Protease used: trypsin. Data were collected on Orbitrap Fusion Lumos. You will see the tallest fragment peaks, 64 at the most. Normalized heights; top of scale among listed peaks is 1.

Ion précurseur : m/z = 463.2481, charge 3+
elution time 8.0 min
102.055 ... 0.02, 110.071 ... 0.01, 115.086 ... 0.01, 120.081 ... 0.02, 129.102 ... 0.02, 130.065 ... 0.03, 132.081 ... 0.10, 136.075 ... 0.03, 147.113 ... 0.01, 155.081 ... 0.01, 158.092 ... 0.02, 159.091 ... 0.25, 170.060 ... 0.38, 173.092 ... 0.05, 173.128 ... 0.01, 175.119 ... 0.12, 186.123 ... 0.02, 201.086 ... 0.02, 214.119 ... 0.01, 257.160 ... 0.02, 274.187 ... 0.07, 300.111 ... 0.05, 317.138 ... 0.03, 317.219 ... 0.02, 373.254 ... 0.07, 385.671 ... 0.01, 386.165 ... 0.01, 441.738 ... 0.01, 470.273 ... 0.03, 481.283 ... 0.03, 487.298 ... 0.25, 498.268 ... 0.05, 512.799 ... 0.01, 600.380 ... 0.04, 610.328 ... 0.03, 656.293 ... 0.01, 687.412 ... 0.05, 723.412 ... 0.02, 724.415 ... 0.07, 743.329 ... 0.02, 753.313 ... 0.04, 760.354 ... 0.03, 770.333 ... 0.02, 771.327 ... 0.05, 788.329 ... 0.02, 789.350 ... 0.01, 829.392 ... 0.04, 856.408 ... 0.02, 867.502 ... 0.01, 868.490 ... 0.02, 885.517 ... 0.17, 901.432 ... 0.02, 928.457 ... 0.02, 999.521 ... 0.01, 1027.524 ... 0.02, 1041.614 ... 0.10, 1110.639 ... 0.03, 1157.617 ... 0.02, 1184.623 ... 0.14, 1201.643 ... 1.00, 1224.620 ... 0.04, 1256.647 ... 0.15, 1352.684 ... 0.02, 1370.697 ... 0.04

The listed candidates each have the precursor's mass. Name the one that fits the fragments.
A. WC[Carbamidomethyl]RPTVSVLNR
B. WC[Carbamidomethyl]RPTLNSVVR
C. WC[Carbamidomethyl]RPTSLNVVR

Option C. Match counts for b and y ions: 5 for A, 8 for B and 10 for C.

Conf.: almost certain, 99%
Fragment assignments:
m/z 158.092: y1-NH3
m/z 159.091: immonium W
m/z 175.119: y1
m/z 186.123: internal NV-CO
m/z 214.119: internal NV
m/z 257.160: y2-NH3
m/z 274.187: y2
m/z 317.138: internal C[Carbamidomethyl]R
m/z 373.254: y3
m/z 385.671: b6-H2O 2+
m/z 386.165: b6-NH3 2+
m/z 470.273: y4-NH3
m/z 487.298: y4
m/z 512.799: y9-NH3 2+
m/z 600.380: y5
m/z 687.412: y6
m/z 770.333: b6-H2O
m/z 771.327: b6-NH3
m/z 867.502: y8-H2O
m/z 868.490: y8-NH3
m/z 885.517: y8
m/z 901.432: b7
m/z 1041.614: y9
m/z 1184.623: y10-NH3
m/z 1201.643: y10